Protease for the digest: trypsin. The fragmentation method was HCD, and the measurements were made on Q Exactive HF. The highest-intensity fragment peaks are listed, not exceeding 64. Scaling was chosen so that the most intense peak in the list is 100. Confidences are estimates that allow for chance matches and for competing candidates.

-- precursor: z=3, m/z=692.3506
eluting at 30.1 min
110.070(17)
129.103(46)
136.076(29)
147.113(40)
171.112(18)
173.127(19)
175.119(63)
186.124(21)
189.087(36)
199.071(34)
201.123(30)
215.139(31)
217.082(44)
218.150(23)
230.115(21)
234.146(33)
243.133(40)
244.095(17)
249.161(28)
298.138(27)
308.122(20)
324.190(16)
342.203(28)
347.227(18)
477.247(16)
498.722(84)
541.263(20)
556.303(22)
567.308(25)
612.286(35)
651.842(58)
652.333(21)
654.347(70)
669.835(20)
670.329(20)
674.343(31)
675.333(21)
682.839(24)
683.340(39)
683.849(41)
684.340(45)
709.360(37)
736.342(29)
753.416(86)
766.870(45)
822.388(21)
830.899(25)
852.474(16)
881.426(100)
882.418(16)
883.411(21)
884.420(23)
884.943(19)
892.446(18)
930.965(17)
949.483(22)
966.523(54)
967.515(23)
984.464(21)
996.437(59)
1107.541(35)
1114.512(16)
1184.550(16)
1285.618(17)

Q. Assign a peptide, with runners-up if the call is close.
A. IKHDSGDQDINVVSGYISK
Confidence: secure
Next best: nothing close

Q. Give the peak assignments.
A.
110.070	immonium H
129.103	y1-H2O
136.076	immonium Y
147.113	y1
234.146	y2
308.122	internal SGY
347.227	y3
477.247	b4-NH3
498.722	b9 2+
567.308	y5
612.286	b11 2+
654.347	y6
753.416	y7
852.474	y8
881.426	b8
949.483	y9-NH3
966.523	y9
996.437	b9

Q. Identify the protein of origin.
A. 5'-nucleotidase (NT5E, Q05927), residues 516 to 534.